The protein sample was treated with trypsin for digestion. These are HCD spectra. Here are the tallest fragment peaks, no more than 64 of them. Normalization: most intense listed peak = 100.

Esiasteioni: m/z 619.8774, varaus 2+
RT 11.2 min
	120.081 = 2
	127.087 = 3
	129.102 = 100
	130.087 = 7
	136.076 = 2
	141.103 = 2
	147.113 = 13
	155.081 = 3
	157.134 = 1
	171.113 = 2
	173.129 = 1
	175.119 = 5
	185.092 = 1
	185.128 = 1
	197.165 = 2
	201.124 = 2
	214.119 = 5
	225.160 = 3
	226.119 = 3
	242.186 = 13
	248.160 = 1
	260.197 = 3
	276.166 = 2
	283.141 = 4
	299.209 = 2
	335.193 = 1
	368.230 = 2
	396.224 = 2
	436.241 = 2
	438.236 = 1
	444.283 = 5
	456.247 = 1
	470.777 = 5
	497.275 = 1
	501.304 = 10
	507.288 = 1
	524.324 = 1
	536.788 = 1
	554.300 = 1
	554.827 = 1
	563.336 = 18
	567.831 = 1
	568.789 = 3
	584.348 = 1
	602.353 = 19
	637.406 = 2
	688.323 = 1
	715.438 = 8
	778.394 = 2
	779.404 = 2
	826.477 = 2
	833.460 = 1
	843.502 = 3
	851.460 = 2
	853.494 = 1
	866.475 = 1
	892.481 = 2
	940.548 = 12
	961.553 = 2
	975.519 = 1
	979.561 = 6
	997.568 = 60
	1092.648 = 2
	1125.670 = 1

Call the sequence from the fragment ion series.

Precursor at m/z 619.8774 and 2+, hence neutral mass 1237.740 Da.

y fragments, read from the C-terminus, starting with one water and one proton (19.018):
y1 147.113: +128.095 = K
y2 260.197: +113.084 = L/I
y4 444.283: +184.086 = a gap that could be P + S
y5 501.304: +57.021 = G
y6 602.353: +101.049 = T
y7 715.438: +113.085 = L/I
y8 843.502: +128.064 = Q
y9 940.548: +97.046 = P
y10 997.568: +57.020 = G
y11 1125.670: +128.102 = K
Subtracting the last y ion from MH+: 113.08 = L/I

b series, read from the N-terminus, beginning at a proton (1.007):
b2 242.186: +241.179 = a gap that could be K + L/I
b3 299.209: +57.023 = G
b5 524.324: +225.115 = a gap that could be P + Q
b6 637.406: +113.082 = L/I
b? 979.561: +342.155 = a gap that this step does not resolve
b? 1092.648: +113.087 = L/I
From the last b ion to the whole peptide (MH+, less water): 128.09 = K

From these steps alone: LKGPQLTG<gap 184.086>LK. Each L may be isoleucine.

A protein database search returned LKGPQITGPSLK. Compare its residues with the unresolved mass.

PS accounts for the 184.086 gap (calc. 184.085).
Peptide mass: 1237.739 Da (calculated).

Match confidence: 99%
What each peak is: 127.087 int(GP-CO) | 129.102 y1-H2O | 130.087 y1-NH3 | 147.113 y1 | 155.081 int(GP) | 173.129 int(SL-CO) | 185.092 int(PS) | 201.124 int(SL) | 225.160 b2-NH3 | 226.119 int(PQ) | 242.186 b2 | 260.197 y2 | 283.141 int(GPQ) | 299.209 b3 | 396.224 int(GPQI) | 444.283 y4 | 470.777 y9^2 | 497.275 int(PQITG) | 501.304 y5 | 507.288 b5-NH3 | 524.324 b5 | 554.827 y11-NH3^2 | 563.336 y11^2 | 584.348 y6-H2O | 602.353 y6 | 637.406 b6 | 715.438 y7 | 826.477 y8-NH3 | 843.502 y8 | 940.548 y9 | 961.553 b10-H2O | 979.561 b10 | 997.568 y10 | 1092.648 b11 | 1125.670 y11